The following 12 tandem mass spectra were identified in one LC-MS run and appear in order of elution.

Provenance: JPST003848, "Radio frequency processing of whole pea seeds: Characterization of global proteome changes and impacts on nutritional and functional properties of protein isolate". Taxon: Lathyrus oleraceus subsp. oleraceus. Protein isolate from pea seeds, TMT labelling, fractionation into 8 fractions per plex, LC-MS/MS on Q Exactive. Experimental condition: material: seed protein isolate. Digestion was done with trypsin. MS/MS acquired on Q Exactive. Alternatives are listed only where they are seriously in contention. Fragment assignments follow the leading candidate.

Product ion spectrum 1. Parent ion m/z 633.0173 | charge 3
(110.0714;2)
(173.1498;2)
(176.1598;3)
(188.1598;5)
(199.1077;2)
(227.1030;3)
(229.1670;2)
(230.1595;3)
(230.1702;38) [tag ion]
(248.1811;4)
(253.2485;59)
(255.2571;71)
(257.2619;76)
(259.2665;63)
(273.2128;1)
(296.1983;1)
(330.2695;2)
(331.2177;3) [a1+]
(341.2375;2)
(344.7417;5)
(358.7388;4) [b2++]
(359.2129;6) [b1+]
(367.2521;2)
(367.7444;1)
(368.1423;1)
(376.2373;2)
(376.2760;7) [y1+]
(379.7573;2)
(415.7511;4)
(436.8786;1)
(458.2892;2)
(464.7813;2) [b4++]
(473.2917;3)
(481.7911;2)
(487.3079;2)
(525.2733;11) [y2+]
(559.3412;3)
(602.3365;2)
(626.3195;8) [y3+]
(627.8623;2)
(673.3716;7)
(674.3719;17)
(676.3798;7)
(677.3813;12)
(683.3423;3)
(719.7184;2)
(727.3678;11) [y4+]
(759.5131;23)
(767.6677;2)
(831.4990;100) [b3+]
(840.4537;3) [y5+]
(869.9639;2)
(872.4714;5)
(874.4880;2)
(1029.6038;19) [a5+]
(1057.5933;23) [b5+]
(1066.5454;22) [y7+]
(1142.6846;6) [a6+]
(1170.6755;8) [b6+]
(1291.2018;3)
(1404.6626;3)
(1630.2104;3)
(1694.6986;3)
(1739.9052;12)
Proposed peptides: {"[+229.1629]-EK[+229.1629]DPELTTC[+45.9877]K[+229.1629]": "90%"}

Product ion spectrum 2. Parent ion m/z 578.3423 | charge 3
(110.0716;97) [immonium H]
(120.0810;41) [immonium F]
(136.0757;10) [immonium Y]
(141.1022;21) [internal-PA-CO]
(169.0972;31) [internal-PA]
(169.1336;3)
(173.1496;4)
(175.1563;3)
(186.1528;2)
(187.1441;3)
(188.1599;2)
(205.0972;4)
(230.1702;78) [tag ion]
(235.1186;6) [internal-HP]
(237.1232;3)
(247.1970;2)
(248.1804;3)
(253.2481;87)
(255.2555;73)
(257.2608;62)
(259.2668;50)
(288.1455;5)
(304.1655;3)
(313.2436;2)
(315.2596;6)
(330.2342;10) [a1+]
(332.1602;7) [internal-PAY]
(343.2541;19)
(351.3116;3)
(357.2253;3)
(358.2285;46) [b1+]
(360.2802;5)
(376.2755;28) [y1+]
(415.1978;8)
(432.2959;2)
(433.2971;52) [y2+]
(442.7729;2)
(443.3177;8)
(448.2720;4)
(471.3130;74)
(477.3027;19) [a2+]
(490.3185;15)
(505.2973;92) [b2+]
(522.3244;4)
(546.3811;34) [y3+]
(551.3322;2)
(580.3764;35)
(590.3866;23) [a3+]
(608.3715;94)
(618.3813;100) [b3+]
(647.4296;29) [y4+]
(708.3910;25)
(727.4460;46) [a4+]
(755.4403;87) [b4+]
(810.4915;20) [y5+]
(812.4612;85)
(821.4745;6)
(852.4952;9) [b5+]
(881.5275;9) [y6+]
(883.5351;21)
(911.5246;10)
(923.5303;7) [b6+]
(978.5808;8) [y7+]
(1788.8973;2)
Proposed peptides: {"(tmt)-QFLHPAYTLGK(tmt)": "99%"}
Further peaks fit a co-eluting peptide: (tmt)-LQHFGVIMSNK(tmt) (3+, m/z 578.01): 471.31 b2+, 490.32 y2+, 608.37 b3+, 708.39 y4+, 812.46 b5+, 821.47 y5+, 911.52 b6+

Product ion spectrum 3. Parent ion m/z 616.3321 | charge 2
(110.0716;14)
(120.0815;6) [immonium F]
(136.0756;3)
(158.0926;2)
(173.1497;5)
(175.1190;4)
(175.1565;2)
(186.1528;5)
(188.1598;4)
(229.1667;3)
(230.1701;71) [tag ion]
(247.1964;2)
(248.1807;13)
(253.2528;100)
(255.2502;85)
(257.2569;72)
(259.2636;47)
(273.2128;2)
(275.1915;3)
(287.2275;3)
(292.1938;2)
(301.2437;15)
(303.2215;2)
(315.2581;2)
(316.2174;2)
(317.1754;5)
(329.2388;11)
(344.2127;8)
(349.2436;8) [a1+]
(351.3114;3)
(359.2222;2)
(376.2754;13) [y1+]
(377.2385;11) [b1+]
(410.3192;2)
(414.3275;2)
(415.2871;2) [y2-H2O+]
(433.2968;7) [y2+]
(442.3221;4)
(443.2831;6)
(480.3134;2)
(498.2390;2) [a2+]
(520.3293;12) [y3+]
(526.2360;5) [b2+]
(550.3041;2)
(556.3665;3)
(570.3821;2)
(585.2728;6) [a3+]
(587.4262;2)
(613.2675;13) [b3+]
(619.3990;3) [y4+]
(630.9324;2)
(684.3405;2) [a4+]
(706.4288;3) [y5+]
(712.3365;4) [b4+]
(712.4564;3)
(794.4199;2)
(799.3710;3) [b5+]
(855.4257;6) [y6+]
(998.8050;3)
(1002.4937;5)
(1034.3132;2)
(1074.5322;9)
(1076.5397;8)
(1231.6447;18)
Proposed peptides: {"[+229.1629]-FC[+45.9877]SVSGK[+229.1629]": "90%"}

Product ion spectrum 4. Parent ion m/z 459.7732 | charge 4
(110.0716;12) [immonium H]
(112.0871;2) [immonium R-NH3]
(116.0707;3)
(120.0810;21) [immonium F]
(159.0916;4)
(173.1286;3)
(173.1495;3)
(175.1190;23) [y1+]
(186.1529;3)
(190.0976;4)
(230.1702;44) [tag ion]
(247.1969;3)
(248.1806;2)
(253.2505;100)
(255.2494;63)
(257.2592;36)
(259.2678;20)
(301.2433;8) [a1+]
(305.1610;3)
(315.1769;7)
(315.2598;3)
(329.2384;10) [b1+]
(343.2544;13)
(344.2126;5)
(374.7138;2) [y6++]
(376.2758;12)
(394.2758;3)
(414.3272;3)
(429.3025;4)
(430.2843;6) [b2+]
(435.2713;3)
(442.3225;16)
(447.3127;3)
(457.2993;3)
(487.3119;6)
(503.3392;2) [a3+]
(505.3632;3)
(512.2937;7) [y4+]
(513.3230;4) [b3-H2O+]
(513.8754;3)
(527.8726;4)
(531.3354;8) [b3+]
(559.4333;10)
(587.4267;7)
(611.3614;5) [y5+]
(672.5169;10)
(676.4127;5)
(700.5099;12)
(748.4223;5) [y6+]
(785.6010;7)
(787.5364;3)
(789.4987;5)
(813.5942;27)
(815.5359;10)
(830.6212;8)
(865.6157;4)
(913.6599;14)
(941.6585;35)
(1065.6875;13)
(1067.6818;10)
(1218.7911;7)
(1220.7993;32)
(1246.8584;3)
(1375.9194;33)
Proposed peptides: {"(tmt)-VTTLLSPFHVVTHR": "99%"}
Further peaks fit a co-eluting peptide: (tmt)-K(tmt)ILQLFR (3+, m/z 459.31): 435.27 y3+, 676.41 y5+, 700.51 b2+, 789.50 y6+, 813.59 b3+, 941.66 b4+

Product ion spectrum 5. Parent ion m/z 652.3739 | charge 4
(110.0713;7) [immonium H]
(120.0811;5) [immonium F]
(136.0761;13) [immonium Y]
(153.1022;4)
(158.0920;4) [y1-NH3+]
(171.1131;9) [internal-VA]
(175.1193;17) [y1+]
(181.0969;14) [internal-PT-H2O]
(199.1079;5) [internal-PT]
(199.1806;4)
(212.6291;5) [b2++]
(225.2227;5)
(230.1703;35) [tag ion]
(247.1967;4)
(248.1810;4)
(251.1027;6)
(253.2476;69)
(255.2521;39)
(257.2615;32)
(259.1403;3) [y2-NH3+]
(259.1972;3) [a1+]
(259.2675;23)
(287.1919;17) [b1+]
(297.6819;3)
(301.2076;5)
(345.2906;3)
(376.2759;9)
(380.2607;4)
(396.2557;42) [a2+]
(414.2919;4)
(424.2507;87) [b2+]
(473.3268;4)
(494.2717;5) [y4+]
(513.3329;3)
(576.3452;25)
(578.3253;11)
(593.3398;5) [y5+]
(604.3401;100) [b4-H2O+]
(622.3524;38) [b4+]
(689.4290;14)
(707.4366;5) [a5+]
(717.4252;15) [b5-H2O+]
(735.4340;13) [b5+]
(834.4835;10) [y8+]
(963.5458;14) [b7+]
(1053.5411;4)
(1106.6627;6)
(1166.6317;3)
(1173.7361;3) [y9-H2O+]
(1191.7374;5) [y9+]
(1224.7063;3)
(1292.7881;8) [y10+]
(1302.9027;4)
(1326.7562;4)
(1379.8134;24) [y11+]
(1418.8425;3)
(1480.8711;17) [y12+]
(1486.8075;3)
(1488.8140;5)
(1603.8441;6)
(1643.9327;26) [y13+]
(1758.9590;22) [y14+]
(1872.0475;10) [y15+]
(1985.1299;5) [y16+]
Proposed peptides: {"(tmt)-GHPTLIDYTSTK(tmt)GAIVAFTR": "99%"}

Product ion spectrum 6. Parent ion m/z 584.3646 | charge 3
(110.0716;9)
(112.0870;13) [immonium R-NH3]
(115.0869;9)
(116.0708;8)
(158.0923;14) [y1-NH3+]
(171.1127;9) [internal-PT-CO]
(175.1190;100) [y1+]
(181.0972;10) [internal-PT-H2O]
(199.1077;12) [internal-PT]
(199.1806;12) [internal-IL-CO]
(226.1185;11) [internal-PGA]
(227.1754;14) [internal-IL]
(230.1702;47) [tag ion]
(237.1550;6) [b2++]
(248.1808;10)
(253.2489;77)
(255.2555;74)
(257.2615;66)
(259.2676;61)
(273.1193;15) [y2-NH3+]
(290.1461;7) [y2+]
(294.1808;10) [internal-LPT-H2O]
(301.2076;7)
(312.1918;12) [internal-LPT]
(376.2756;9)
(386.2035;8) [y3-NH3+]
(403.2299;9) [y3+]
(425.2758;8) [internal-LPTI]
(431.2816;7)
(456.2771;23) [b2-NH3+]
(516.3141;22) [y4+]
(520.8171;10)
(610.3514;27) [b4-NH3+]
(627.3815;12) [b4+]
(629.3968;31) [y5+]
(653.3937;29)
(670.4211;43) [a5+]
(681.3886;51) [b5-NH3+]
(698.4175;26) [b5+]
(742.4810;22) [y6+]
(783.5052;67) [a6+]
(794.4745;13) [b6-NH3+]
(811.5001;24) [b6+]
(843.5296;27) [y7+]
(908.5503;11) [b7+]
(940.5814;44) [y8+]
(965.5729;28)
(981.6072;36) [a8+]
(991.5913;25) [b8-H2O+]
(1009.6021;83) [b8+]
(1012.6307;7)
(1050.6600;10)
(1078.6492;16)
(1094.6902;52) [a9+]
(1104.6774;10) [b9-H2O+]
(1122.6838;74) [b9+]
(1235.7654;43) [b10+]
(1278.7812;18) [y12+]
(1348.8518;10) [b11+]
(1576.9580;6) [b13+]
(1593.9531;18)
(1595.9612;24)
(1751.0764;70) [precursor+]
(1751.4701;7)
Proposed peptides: {"(tmt)-SRPGALPTILLLDR": "99%"}

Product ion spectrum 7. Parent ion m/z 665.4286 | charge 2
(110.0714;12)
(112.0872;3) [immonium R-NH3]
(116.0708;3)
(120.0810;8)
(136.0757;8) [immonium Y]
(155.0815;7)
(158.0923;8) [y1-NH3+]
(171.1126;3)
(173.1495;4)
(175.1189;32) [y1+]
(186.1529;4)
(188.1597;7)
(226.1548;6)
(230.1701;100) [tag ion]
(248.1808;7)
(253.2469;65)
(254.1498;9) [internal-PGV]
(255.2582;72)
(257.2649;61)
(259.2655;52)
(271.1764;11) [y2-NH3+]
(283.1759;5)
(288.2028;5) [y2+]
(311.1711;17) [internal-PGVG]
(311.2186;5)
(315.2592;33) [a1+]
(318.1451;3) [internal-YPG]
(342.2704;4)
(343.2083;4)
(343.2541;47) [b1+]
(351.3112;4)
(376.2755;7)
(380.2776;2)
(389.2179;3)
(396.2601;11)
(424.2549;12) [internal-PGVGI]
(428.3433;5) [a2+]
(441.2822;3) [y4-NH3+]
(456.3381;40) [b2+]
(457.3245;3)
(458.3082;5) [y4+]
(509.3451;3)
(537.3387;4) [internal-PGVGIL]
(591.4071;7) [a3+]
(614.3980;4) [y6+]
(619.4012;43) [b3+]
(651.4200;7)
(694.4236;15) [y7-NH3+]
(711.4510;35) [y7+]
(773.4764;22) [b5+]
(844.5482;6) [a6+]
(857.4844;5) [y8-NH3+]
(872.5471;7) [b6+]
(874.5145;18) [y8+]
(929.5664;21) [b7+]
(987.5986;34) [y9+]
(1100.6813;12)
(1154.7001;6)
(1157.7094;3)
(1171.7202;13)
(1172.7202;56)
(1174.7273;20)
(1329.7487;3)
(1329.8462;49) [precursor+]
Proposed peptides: {"(tmt)-ILYPGVGILR": "99%"}

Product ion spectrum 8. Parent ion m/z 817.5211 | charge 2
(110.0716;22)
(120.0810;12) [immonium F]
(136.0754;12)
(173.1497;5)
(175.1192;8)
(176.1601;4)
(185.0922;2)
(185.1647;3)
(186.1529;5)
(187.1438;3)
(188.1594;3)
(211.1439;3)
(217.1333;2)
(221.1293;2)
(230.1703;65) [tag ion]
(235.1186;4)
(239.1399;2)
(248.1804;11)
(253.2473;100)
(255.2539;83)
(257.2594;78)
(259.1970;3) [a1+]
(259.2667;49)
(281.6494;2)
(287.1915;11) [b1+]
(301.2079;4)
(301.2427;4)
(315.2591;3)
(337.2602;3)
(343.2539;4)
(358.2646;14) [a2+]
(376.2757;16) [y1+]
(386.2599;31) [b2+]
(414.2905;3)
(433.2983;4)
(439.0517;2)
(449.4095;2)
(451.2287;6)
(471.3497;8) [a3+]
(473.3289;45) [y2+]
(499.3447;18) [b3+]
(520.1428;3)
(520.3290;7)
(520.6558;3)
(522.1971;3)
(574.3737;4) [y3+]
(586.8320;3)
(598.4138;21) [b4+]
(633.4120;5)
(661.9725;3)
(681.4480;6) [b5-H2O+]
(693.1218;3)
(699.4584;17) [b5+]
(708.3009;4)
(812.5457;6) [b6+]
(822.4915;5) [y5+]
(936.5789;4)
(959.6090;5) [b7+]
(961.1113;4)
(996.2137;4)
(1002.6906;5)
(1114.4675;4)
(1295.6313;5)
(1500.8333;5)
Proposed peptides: {"(tmt)-GVIVTIFTTPK(tmt)": "99%"}

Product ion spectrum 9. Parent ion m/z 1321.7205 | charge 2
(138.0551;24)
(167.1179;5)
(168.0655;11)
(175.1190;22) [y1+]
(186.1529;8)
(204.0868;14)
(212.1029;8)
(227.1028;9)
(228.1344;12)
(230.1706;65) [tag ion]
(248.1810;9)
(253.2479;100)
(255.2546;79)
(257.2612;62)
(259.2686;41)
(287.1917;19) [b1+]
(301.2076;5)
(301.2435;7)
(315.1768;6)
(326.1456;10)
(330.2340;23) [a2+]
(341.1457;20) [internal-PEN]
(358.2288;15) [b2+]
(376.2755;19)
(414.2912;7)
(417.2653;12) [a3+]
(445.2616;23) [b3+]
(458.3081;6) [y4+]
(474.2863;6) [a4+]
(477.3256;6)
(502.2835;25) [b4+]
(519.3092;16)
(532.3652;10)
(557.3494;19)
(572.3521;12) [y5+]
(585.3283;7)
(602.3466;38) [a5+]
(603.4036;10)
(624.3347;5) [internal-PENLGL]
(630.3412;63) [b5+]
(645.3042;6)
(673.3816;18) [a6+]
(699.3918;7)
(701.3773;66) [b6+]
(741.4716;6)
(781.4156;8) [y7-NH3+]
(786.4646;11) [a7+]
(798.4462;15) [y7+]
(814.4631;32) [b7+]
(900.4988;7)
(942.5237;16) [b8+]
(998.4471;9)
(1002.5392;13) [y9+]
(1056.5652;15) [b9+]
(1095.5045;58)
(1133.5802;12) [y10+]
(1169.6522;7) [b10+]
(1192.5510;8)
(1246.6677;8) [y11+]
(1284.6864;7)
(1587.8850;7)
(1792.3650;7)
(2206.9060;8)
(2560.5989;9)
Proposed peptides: {"(tmt)-GASGQALQNLNLIMGFPENLGLR": "99%"}

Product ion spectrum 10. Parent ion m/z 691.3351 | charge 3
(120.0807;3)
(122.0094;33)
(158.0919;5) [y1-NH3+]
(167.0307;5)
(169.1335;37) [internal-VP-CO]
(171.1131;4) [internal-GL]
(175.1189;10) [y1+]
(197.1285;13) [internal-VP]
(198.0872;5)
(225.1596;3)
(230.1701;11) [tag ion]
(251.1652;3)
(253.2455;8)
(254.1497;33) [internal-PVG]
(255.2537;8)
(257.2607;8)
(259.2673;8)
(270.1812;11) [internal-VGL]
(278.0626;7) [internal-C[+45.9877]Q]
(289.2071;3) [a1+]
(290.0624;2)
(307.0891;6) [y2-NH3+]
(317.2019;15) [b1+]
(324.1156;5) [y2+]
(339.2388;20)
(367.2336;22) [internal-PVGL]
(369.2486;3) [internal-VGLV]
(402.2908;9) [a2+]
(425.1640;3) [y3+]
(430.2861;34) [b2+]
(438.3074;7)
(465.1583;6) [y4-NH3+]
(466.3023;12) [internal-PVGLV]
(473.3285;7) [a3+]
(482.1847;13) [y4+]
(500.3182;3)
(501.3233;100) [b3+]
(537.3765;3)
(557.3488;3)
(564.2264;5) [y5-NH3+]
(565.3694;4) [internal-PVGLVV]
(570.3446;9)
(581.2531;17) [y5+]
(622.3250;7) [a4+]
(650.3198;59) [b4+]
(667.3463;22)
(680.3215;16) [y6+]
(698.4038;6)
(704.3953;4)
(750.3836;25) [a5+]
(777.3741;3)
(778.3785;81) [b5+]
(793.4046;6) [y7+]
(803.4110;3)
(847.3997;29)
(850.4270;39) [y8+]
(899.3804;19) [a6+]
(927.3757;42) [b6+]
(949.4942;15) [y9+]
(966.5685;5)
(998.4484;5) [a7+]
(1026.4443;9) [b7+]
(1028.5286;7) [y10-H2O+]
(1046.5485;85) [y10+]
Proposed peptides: {"[+229.1629]-SLAC[+45.9877]QC[+45.9877]VPVGLVVGTC[+45.9877]R": "90%"}

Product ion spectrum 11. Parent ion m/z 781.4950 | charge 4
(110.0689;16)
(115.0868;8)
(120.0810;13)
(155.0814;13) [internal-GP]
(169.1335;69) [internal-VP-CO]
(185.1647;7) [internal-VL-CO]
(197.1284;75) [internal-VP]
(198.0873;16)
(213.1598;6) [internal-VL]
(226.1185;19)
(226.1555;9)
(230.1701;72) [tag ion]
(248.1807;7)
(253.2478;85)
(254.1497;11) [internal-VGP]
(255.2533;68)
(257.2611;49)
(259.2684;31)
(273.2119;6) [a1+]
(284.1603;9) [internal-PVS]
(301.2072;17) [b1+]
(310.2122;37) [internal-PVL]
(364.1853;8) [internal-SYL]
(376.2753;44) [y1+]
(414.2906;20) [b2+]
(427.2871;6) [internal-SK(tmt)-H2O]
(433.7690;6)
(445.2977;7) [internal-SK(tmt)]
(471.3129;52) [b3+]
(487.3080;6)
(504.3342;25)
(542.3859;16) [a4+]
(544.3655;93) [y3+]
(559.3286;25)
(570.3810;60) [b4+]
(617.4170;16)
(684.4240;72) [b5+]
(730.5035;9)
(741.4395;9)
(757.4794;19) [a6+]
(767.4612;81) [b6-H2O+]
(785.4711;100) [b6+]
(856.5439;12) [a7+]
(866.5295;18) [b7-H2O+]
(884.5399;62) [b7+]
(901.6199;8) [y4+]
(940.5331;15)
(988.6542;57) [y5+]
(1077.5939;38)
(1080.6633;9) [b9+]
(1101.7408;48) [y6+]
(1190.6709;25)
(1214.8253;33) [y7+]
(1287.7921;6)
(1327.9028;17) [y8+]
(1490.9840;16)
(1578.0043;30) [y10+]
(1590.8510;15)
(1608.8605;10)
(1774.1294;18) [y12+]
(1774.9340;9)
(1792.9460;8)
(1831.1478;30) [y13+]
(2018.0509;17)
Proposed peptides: {"(tmt)-ALGVNTVPVLVGPVSYLLLSK(tmt)PAK(tmt)": "99%"}

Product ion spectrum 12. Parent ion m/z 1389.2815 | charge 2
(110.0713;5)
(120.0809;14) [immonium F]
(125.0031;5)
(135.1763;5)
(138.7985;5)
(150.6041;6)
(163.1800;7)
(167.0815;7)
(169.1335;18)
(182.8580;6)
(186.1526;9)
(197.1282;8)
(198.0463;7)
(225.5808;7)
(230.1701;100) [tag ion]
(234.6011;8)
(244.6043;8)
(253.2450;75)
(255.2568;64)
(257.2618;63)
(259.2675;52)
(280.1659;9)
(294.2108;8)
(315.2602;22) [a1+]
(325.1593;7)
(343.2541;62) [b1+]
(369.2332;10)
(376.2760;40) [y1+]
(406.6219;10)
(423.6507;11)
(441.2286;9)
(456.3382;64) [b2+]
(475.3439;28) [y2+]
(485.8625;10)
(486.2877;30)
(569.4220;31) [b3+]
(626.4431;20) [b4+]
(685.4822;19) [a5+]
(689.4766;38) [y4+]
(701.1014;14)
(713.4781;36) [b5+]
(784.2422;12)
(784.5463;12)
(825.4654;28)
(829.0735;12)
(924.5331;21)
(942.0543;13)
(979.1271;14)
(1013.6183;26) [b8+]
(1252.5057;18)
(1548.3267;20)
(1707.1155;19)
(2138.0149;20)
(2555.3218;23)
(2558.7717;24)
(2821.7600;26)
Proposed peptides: {"[+229.1629]-ILLGSVSNFVMANAPC[+45.9877]PVTIVK[+229.1629]": "90%"}